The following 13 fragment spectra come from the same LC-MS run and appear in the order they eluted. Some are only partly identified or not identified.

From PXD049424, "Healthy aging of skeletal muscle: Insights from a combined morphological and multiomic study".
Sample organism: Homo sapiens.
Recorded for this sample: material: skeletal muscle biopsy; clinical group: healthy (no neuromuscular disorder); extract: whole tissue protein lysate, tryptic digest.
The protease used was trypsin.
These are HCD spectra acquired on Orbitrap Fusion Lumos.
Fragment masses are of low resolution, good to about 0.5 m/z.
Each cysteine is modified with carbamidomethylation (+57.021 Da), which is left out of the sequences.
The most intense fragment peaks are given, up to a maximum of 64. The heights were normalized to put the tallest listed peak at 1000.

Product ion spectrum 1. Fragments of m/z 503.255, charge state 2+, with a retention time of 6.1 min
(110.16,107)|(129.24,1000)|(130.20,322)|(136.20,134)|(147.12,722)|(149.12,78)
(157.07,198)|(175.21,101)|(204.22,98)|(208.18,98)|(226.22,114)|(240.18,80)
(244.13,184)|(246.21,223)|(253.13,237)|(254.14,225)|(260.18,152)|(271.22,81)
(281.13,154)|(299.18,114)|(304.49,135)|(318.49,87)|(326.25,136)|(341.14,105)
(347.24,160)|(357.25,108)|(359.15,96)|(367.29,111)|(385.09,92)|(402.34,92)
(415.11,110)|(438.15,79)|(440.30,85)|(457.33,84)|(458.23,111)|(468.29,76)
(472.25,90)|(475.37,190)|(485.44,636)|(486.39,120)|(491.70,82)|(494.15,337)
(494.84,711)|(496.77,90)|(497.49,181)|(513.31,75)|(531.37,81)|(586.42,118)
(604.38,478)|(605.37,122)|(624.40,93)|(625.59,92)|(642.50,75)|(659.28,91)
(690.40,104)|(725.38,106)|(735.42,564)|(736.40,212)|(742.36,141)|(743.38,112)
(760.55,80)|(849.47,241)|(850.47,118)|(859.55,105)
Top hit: (fo)-KNMEQTVK - probable, 90%
Elemental formula: C41H72N12O15S
Identified fragments: a1 or y1-H2O (129.24); y1 (147.12); y6 (735.42); y5 (604.38); p-H2O^2 (494.15); y7 (849.47); b2-H2O (253.13); y2 (246.21); y6 M+1 (736.40); b1 (157.07); y4 (475.37); y3 (347.24); b6-H2O (742.36); y5 M+1 (605.37); y7 M+1 (850.47); b7 (859.55); b3 (402.34); b5 (659.28); y4-H2O (457.33); b2 (271.22); b4 (531.37); b4-H2O (513.31)

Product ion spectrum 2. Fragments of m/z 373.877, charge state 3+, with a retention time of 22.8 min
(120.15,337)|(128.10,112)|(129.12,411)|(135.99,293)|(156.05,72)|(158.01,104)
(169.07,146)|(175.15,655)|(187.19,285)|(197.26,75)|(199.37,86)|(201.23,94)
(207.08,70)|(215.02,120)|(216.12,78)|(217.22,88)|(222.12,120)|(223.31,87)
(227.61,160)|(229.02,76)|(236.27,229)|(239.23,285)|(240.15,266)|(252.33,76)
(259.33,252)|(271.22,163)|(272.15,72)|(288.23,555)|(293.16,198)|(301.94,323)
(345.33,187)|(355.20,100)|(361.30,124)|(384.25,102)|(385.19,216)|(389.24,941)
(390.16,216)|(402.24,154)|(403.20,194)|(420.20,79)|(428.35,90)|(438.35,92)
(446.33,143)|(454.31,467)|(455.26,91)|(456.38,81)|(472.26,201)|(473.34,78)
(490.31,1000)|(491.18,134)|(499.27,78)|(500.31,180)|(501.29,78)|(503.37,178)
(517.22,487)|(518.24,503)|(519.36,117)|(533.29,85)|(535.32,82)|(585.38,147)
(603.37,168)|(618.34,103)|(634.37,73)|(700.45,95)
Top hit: QKYD(-h2o)ITTLR - favoured, 70%; or QKYDIT(-h2o)TLR - outside chance, 15%
Identified fragments for the leading candidate: y4 (490.31); y3 (389.24); y1 (175.15); y2 (288.23); b4 (517.22); b2^2 (129.12); y5^2 (301.94); immonium Y (135.99); b4^2 (259.33); y3 M+1 (390.16); b3-NH3 (403.20); y5 (603.37); y2-NH3 (271.22); b3-H2O (402.24); y4 M+1 (491.18); y6 (700.45); b3 (420.20); b4-H2O (499.27)

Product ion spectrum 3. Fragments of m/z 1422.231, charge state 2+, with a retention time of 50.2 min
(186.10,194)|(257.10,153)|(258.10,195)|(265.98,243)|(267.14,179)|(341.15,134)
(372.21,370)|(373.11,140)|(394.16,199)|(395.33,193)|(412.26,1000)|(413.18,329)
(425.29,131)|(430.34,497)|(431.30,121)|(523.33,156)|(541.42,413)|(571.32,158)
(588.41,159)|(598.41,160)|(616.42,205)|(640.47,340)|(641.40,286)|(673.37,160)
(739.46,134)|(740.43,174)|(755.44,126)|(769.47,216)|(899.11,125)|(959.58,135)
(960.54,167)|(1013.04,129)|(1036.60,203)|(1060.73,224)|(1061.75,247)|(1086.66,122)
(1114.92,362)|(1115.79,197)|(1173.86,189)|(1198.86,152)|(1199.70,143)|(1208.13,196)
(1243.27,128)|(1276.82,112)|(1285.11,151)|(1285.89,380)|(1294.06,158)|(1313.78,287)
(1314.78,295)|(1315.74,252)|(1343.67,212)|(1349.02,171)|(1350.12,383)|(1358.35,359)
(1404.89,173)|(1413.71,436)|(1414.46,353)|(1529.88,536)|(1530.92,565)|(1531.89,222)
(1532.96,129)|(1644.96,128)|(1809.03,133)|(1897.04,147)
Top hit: SASLAWGKPHYDGGLEITGYVVEHQK isolated at M+1 - probable, 90%
Elemental formula: C129H192N34O39
Identified fragments: y3 (412.26); y14 M+1 (1530.92); y14 (1529.88); b5 (430.34); y4 (541.42); y5 (640.47); y3 M+1 (413.18); b12 M+1 (1314.78); b12 (1313.78); y9 (1060.73); b6 (616.42); y10 (1173.86); b7 (673.37); b6-H2O (598.41); a6 (588.41); y4-H2O (523.33); y8 (959.58); y6 (739.46); b4-H2O (341.15); y15 (1644.96); b5 M+1 (431.30)

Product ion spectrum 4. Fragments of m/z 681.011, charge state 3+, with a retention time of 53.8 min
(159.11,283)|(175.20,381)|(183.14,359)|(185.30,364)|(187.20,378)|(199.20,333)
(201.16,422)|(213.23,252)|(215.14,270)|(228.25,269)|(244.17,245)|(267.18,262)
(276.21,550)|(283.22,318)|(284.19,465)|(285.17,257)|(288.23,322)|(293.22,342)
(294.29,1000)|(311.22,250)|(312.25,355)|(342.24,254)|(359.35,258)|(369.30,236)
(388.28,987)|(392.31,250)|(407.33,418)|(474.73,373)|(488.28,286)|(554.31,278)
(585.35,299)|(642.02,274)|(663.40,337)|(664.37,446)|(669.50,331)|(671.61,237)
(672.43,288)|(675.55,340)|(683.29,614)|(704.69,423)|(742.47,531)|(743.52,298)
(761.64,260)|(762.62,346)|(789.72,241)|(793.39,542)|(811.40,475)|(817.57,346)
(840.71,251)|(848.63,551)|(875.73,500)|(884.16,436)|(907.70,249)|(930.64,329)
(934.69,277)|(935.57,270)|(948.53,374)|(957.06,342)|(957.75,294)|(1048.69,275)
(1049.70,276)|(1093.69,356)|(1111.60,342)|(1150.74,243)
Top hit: KYEVLALLYHEPPEDD(-h2o)K - favoured, 80%; or KYEVLALLYHEPPED(-h2o)DK - outside chance, 5%
Identified fragments for the leading candidate: y15^2 (875.73); y7 (811.40); y8 (948.53); y8^2 (474.73); b9 (1093.69); b7 (817.57); y9 (1111.60); y5^2 (293.22); y16^2 (957.06); y11^2 (669.50); b8 (930.64); y5 (585.35); y4 (488.28); y13^2 (761.64); y3 (359.35); y2 (244.17); b11-H2O^2 (671.61)

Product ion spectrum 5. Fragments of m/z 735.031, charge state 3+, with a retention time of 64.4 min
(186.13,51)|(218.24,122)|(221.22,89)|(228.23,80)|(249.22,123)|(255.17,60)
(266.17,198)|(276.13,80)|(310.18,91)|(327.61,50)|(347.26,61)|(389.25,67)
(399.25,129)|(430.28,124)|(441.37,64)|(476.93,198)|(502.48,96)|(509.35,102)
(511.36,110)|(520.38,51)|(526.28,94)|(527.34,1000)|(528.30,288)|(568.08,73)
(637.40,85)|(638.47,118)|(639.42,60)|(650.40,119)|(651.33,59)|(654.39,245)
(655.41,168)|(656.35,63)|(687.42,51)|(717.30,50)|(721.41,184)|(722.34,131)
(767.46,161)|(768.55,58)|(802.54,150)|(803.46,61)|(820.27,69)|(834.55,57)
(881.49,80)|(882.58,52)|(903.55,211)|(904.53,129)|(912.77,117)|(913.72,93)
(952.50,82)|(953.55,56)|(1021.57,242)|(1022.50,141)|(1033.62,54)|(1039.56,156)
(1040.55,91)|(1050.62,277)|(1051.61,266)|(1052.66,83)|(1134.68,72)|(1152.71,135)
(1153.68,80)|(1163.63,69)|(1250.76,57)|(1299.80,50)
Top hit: HQPYQLNASLFTFQPPDAK isolated at M+1 - favoured, 80%; or HQPYQLNASLFTFQ(deam)PPDAK - outside chance, 5%
Identified fragments for the leading candidate: y5 (527.34); y5 M+1 (528.30); y9 (1050.62); b5 (654.39); b9-H2O (1021.57); y8 (903.55); b2 (266.17); b8^2 (476.93); y6 (655.41); b6 (767.46); b9 (1039.56); y7 (802.54); b9-H2O M+1 (1022.50); b10 (1152.71); y8 M+1 (904.53); y4 (430.28); b2-NH3 (249.22); y2 (218.24); b11^2 (650.40); y6-NH3 (638.47); b9-H2O^2 (511.36); y5-H2O or b4-NH3 (509.35); b4 (526.28); b9 M+1 (1040.55); b5-NH3 or y6-H2O (637.40); b8 (952.50); b10 M+1 (1153.68); b7 (881.49); b10-H2O (1134.68); y10 (1163.63); b7^2 (441.37); y6 M+1 (656.35); y7 M+1 (803.46); y6-NH3 M+1 (639.42); b6 M+1 (768.55); y11 (1250.76); b8 M+1 (953.55); b7 M+1 (882.58); b9^2 (520.38); b11 (1299.80)

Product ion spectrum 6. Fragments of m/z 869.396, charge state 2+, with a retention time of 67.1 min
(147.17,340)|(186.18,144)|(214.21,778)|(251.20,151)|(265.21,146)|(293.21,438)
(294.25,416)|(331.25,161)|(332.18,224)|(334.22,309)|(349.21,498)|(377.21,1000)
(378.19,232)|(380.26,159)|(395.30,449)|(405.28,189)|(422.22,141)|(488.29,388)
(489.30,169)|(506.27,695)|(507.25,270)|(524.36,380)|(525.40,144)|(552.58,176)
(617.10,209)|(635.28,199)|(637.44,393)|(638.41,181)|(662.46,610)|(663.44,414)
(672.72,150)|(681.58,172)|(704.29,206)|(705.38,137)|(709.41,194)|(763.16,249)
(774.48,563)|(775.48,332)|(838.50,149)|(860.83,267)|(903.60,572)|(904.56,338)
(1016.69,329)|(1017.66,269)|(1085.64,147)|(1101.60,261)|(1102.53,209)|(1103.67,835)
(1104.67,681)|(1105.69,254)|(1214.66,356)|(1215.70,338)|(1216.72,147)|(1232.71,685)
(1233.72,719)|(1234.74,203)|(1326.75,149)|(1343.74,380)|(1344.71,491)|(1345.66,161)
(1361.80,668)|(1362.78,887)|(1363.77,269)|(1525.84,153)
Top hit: (fo)-NAYEESLEHLETFK - favoured, 75%
Identified fragments: b3 (377.21); y9 (1103.67); b2 (214.21); b4 (506.27); y10 (1232.71); y9 M+1 (1104.67); y11 (1361.80); y7 (903.60); y6 (774.48); a3 (349.21); y3 (395.30); y5 (637.44); b4-H2O (488.29); y4 (524.36); b11 (1343.74); b10 (1214.66); y1 (147.17); b10 M+1 (1215.70); y7 M+1 (904.56); y6 M+1 (775.48); y8 (1016.69); b4 M+1 (507.25); y8 M+1 (1017.66); b9 (1101.60); y12^2 (763.16); b3 M+1 (378.19); y10^2 (617.10); b9 M+1 (1102.53); b6-H2O (704.29); b5 (635.28); y5 M+1 (638.41); y9^2 (552.58); y11^2 (681.58); y9-H2O (1085.64); y4 M+1 (525.40); a2 (186.18)

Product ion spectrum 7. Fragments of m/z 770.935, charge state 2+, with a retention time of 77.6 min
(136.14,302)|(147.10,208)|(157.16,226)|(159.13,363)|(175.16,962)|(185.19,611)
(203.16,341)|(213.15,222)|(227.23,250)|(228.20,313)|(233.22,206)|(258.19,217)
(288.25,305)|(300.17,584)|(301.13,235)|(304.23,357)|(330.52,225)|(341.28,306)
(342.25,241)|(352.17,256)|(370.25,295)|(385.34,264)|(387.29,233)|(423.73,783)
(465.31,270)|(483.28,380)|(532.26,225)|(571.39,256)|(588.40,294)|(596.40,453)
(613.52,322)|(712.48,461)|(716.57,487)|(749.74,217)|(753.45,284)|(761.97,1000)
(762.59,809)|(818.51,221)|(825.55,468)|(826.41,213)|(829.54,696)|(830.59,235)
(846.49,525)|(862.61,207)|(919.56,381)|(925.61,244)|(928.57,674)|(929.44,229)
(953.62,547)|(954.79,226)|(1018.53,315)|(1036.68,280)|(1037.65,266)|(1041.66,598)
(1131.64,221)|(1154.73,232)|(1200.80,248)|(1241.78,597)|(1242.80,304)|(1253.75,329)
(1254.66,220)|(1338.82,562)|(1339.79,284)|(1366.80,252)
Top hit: (fo)-RDSLLVIQWNIR - probable, 90%
Elemental formula: C69H113N21O19
Identified fragments: p-H2O^2 (761.97); y1 (175.16); y6 (829.54); y7 (928.57); b1 (185.19); y8 (1041.66); y10 (1241.78); b2 (300.17); b8 (953.62); y5 (716.57); b7 (825.55); b6 (712.48); b5-NH3 (596.40); b4-NH3 (483.28); immonium W (159.13); b10 (1253.75); b5 (613.52); y2 (288.25); y10 M+1 (1242.80); b3-NH3 (370.25); y4 (588.40); y3-NH3 (385.34); y4-NH3 (571.39); b11 (1366.80); a8 (925.61); y6 M+1 (830.59); b3 (387.29); y9 (1154.73); y7 M+1 (929.44); b8 M+1 (954.79); a1 or y1-H2O (157.16); b10 M+1 (1254.66); b7 M+1 (826.41)

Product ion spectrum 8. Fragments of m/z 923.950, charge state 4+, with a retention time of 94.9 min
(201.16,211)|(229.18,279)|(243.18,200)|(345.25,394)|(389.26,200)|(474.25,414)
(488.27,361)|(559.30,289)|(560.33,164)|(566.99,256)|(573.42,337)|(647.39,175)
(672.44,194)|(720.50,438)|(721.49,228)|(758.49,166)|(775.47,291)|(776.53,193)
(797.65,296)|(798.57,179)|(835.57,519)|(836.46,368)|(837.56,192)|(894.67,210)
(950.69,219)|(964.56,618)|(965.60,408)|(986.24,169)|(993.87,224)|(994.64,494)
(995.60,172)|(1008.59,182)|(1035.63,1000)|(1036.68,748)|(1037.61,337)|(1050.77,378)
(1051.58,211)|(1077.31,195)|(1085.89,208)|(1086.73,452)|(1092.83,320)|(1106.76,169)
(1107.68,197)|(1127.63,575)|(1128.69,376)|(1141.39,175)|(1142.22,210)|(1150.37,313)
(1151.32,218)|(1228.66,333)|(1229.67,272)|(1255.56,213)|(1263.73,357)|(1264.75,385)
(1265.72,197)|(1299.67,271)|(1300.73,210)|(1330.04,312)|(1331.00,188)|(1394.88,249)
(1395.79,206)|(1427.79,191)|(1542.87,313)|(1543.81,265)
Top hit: KIEFEQFLPMMQAISNNKDQ(deam)ATYEDFVEGLR - uncertain, 45%; or KIEFEQFLPMMQAISN(deam)NKDQATYEDFVEGLR - outside chance, 25%; or KIEFEQFLPMMQAISNN(deam)KDQATYEDFVEGLR - outside chance, 20%
Identified fragments for the leading candidate: b8 (1035.63); b8 M+1 (1036.68); y8 (964.56); y9 (1127.63); y7 (835.57); y6 (720.50); y4 (474.25); y8 M+1 (965.60); y3 (345.25); y18^2 (1050.77); y9 M+1 (1128.69); b10 (1263.73); y5 (573.42); y10 (1228.66); y20^2 (1150.37); y23^2 (1330.04); b13^2 (797.65); b6 (775.47); y10 M+1 (1229.67); y11 (1299.67); y13 (1543.81); b9^2 (566.99); b11 (1394.88); y6 M+1 (721.49); y17^2 (993.87); y16^2 (950.69); y11 M+1 (1300.73); b11 M+1 (1395.79); y19-H2O^2 (1077.31); b5 (647.39); b6-NH3 (758.49)

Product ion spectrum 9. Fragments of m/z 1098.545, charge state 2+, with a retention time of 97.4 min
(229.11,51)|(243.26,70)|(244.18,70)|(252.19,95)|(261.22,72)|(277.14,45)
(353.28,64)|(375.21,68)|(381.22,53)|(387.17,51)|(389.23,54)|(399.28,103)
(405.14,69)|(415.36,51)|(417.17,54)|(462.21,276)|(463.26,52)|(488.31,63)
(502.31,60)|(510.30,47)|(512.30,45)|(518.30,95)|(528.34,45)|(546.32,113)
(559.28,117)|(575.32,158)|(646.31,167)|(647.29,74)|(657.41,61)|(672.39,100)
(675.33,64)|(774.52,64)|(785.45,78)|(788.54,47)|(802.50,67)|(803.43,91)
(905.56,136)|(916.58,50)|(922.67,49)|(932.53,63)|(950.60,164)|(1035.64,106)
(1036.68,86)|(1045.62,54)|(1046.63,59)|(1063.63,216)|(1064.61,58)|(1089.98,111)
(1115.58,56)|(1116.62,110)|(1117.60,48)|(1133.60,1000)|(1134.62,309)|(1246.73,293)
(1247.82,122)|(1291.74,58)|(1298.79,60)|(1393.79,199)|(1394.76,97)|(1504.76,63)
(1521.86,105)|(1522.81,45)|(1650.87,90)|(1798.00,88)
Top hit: (fo)-KIEFEQFLPMMQAISNNK - probable, 90%
Elemental formula: C98H154N24O29S2
Identified fragments: y10 (1133.60); y10 M+1 (1134.62); y11 (1246.73); y4 (462.21); b8 (1063.63); y12 (1393.79); y6 or b10^2 (646.31); b7 (950.60); y5 (575.32); y8 (905.56); y11 M+1 (1247.82); b4 (546.32); y10-NH3 (1116.62); a8 (1035.64); y13 (1521.86); b3 (399.28); y12 M+1 (1394.76); b2-H2O (252.19); a4 (518.30); b6 (803.43); y14 (1650.87); y15 (1798.00); b6-H2O (785.45); y2 (261.22); y2-NH3 (244.18); y2-H2O (243.26); y3 (375.21); b5 (675.33); y7 (774.52); y13-NH3 (1504.76); b7-H2O (932.53); b5-H2O (657.41); b8-NH3 (1046.63); b10 (1291.74); b8 M+1 (1064.61); y10-H2O (1115.58); b8-H2O (1045.62); b3-H2O (381.22); y4 M+1 (463.26); a7 (922.67); y10-NH3 M+1 (1117.60); b4-H2O (528.34)

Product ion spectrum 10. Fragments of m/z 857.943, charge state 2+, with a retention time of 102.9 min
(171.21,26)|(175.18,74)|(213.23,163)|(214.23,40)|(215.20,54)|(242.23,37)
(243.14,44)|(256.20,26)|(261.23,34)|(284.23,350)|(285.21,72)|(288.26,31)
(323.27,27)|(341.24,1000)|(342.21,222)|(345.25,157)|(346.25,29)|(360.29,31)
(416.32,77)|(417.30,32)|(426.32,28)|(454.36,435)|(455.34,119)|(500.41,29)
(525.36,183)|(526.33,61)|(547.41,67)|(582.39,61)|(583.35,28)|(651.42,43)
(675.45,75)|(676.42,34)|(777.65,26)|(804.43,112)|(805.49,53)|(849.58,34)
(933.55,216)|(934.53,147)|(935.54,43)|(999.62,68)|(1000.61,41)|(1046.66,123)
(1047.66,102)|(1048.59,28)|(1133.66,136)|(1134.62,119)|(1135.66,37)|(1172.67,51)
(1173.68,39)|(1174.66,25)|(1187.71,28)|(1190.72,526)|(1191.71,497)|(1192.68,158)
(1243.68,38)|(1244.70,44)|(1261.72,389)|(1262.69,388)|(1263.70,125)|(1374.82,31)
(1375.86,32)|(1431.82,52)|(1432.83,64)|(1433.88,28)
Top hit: (fo)-LAAGLAGSLEEQMAGLR - probable, 90%
Elemental formula: C72H123N21O25S
Identified fragments: b4 (341.24); y11 (1190.72); y11 M+1 (1191.71); b5 (454.36); y12 (1261.72); y12 M+1 (1262.69); b3 (284.23); y8 (933.55); b6 (525.36); b2 (213.23); y3 (345.25); y8 M+1 (934.53); y10 (1133.66); y9 (1046.66); b5 M+1 (455.34); y10 M+1 (1134.62); y7 (804.43); y9 M+1 (1047.66); y4 (416.32); y6 (675.45); y1 (175.18); y5 (547.41); b7 (582.39); b6 M+1 (526.33); y7 M+1 (805.49); y14 (1431.82); y11-H2O (1172.67); y12-NH3 (1244.70); b8-H2O (651.42); y12-H2O (1243.68); y6 M+1 (676.42); y13 M+1 (1375.86); y2 (288.26); y13 (1374.82); b7 M+1 (583.35); a5 (426.32); b4-H2O (323.27); a3 (256.20)

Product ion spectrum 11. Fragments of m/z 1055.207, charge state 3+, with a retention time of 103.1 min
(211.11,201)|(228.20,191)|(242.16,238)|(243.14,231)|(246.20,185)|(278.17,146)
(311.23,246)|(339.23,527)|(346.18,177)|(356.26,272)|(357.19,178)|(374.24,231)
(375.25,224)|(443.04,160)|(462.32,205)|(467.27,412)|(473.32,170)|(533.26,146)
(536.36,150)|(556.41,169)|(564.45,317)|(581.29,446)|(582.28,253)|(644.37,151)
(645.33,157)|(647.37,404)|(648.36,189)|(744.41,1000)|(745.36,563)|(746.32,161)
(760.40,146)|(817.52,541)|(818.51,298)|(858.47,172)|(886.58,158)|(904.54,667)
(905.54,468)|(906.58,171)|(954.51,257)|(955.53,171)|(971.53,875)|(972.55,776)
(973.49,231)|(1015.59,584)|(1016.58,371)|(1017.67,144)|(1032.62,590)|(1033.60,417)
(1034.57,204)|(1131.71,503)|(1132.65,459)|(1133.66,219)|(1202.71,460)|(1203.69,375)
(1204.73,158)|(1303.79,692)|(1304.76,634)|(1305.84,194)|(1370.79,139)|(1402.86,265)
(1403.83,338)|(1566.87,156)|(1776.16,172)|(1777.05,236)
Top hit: ENLQNYN(-nh3)LVTDTPLYVTAVQSGINASEVK - uncertain, 55%; or ENLQN(-nh3)YNLVTDTPLYVTAVQSGINASEVK - outside chance, 10%
Identified fragments for the leading candidate: b6-H2O (744.41); y13 (1303.79); y9 (904.54); y13 M+1 (1304.76); y10 (1032.62); y10-NH3 (1015.59); b6-H2O M+1 (745.36); y8 (817.52); b3-H2O (339.23); y11 (1131.71); y9 M+1 (905.54); y12 (1202.71); b5-H2O (581.29); y10 M+1 (1033.60); b4-H2O (467.27); y6 (647.37); y12 M+1 (1203.69); y10-NH3 M+1 (1016.58); y8 M+1 (818.51); y14 (1402.86); b8-H2O (954.51); y3 (375.25); y4 (462.32); y2-H2O (228.20); y6 M+1 (648.36); y2 (246.20); y17 (1776.16); y9-H2O (886.58); b11^2 (644.37); b9^2 (536.36); y5 (533.26); y7 (760.40); b12-H2O (1370.79)

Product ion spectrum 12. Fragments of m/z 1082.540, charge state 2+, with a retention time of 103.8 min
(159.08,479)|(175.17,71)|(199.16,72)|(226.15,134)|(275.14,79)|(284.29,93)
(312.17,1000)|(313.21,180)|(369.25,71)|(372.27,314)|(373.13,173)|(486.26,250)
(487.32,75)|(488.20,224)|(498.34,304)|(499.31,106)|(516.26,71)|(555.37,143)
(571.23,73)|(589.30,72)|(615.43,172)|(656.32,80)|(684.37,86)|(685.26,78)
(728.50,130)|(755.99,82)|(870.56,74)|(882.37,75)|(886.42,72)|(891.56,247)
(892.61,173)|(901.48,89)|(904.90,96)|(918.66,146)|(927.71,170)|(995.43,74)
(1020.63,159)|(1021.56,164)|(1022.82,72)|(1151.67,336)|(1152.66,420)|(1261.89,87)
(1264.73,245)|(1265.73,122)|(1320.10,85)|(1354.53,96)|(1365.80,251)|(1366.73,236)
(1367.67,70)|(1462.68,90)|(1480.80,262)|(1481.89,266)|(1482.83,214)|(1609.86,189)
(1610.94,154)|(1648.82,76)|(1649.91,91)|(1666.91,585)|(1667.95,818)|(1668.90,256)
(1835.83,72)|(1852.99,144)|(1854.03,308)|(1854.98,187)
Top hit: (fo)-GIIWGEDTLMEYLENPKK - probable, 90%
Elemental formula: C98H150N22O31S
Identified fragments: b3 (312.17); y14 (1666.91); immonium W (159.08); y9 (1151.67); y3 (372.27); b4 (498.34); y12 M+1 (1481.89); y12 (1480.80); y11 (1365.80); y4 (486.26); y7 (891.56); y10 (1264.73); y11 M+1 (1366.73); y13 (1609.86); y7 M+1 (892.61); y5 (615.43); y8 (1020.63); y13 M+1 (1610.94); y15 (1852.99); b5 (555.37); y6 (728.50); y10 M+1 (1265.73); b4 M+1 (499.31); a3 (284.29); y14-NH3 (1649.91); b6 (684.37); a6 (656.32); y2 (275.14); y14-H2O (1648.82); y4 M+1 (487.32); b8-H2O (882.37); b9-H2O (995.43); y15-NH3 (1835.83); b2 (199.16)

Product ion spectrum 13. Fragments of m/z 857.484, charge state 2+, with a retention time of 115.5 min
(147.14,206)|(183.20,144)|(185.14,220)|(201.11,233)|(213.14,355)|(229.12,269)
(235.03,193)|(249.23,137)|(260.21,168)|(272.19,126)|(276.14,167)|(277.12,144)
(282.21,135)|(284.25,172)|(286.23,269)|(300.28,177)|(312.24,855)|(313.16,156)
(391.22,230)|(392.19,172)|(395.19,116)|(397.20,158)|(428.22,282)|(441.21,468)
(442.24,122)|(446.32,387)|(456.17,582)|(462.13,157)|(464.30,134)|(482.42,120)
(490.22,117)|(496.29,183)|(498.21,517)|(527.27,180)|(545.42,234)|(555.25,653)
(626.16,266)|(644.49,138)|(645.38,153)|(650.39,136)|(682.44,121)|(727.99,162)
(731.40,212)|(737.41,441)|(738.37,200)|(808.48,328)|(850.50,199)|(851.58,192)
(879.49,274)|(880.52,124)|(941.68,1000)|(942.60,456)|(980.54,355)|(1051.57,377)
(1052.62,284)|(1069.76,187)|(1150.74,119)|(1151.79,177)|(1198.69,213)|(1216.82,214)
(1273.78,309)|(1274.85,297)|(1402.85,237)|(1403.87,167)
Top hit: (fo)-AIVEGFQPISVVWLK - probable, 90%
Elemental formula: C83H128N18O21
Identified fragments: y8 (941.68); b3 (312.24); b5 (498.21); b4 (441.21); y8 M+1 (942.60); y3 (446.32); b2 (213.14); y11 (1273.78); y11 M+1 (1274.85); y3-H2O (428.22); y12 (1402.85); y4 (545.42); a2 (185.14); y10 (1216.82); y6 (731.40); y1 (147.14); y9 (1069.76); a3 (284.25); y2 (260.21); y12 M+1 (1403.87); b6 (645.38); y5 (644.49); b4 M+1 (442.24)